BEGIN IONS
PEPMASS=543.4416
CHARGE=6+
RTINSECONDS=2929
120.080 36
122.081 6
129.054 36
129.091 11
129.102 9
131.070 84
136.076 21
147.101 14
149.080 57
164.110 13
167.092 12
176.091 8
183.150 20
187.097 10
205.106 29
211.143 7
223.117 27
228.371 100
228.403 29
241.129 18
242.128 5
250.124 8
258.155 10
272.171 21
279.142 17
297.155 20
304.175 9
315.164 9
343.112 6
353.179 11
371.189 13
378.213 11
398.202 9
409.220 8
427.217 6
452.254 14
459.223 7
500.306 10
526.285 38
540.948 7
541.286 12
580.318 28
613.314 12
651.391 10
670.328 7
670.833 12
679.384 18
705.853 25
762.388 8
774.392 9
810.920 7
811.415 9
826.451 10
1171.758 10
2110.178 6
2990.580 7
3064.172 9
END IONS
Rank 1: RTPPAGVFYQGWSATPITN(+0.98)GALGHDIHHPR picked at isotope +1 (likely, 75%); or RTPPAGVFYQ(+0.98)GWSATPITNGALGHDIHHPR picked at isotope +1 (unlikely, 5%)
Neutral mass: 3254.606 Da (M+1 peak)
Interpreted peaks, assuming the first: 120.08 immonium F; 580.32 b6; 136.08 immonium Y; 272.17 y2; 679.38 b7; 241.13 b2-17; 452.25 b4; 541.29 y9(2+); 651.39 a7; 826.45 b8; 258.16 b2; 774.39 y6; 409.22 y3

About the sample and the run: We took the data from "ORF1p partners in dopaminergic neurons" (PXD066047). Experimental condition: material: differentiated dopaminergic neurons. The sample was digested using trypsin. Acquisition details: instrument Orbitrap Exploris 480, fragmentation HCD.